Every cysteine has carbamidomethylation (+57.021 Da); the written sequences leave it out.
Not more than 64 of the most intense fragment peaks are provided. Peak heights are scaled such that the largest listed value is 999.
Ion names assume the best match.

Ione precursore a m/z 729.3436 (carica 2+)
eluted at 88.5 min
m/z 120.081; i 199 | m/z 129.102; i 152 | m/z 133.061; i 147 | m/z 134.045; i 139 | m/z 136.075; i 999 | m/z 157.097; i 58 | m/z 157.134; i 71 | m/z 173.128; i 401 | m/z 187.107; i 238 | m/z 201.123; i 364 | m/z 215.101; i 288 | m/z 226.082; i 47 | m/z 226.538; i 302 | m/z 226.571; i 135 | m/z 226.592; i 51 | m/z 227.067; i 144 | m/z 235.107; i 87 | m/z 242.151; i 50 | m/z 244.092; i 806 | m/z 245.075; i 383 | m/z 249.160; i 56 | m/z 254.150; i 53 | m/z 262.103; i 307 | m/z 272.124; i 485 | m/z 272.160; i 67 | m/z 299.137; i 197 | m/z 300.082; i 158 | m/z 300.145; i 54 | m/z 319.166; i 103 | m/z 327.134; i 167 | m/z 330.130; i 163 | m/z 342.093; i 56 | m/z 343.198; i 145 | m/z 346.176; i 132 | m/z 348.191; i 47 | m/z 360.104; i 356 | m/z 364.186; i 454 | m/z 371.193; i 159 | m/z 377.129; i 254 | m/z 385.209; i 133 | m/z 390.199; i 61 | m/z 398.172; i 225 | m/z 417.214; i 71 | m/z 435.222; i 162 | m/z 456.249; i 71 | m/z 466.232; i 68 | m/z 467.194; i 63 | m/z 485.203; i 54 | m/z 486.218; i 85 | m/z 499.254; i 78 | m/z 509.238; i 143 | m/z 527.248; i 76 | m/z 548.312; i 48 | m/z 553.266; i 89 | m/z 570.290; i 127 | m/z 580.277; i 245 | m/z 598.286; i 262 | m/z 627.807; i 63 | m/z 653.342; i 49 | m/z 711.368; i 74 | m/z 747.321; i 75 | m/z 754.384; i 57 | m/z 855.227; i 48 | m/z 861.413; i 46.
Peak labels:
129.10 → internal-GV-CO
134.05 → y1
136.08 → imm. Y
157.10 → internal-GV
173.13 → a2
187.11 → internal-VD-CO
201.12 → b2
215.10 → internal-VD
235.11 → internal-YA
242.15 → internal-AIG
244.09 → y2-H2O
245.08 → y2-NH3
262.10 → y2
272.12 → internal-GVD
299.14 → internal-YY-CO
327.13 → internal-YY
330.13 → internal-DVD
346.18 → b3-H2O
348.19 → internal-YAI
360.10 → y3-NH3
364.19 → b3
371.19 → internal-GVDV
377.13 → y3
385.21 → internal-IGVD
398.17 → internal-YYA
499.25 → a4
509.24 → b4-H2O
527.25 → b4
570.29 → a5
580.28 → b5-H2O
598.29 → b5
711.37 → b6
747.32 → y7
Interpretation: SLYYAIGVDVDQD (0.99)
Modifications: none
Monoisotopic mass: 1456.6722 Da
Precursor mass error: +0.3 ppm
Matched intensity: 74%
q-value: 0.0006
Observed mass: 1456.673 Da

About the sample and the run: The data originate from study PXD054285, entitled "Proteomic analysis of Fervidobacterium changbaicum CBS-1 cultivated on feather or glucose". Species sampled: Fervidobacterium changbaicum. The sample: strain: CBS-1; genome: CP026721. Digested with trypsin. The spectra were recorded on Orbitrap Exploris 480.